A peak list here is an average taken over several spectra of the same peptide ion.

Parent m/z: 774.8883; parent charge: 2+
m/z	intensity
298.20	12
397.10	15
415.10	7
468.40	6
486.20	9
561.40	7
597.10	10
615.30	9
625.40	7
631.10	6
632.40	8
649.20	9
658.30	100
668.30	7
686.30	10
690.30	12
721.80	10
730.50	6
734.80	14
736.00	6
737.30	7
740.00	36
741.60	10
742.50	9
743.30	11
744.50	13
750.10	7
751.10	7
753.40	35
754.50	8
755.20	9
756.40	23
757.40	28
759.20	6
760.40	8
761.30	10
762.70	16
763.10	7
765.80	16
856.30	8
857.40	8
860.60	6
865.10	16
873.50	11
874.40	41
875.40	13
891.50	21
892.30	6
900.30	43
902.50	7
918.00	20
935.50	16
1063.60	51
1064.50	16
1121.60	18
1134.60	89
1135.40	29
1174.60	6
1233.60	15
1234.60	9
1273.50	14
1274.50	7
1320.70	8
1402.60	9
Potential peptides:
1) NNSVAYELPWVEK [99%]
Elemental formula: C71H105N17O22
Theoretical neutral mass: 1547.7620 Da
Protein match: Replication factor C subunit 4 (rfc4, O94449)
Residues: 14-26
Taxon: Schizosaccharomyces pombe
Stretches of unproven order: E7-L8
Peak assignments:
y_5+ 658.30
y_9+ 1134.60
y_8+ 1063.60
y_7+ 900.30
b_8-NH3+ 874.40
y_9+ M+1 1135.40
b_8+ 891.50
p-H2O++ 765.80
y_8+ M+1 1064.50
b_4-H2O+ 397.10
y_10+ 1233.60
b_11+ 1273.50
b_8-NH3+ M+1 875.40
b_3-H2O+ 298.20
b_8-H2O+ 873.50
b_7-NH3+ 761.30
y_10+ M+1 1234.60
b_6+ 649.20
b_12+ 1402.60
b_5+ 486.20
y_11+ 1320.70
b_7-H2O+ 760.40
y_4+ 561.40
b_4+ 415.10
b_11+ M+1 1274.50
b_10+ 1174.60
b_6-H2O+ 631.10

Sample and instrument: Organism(s): Schizosaccharomyces pombe. Ion dissociation was performed by CID. Expect fragment mass errors of up to 0.5 m/z.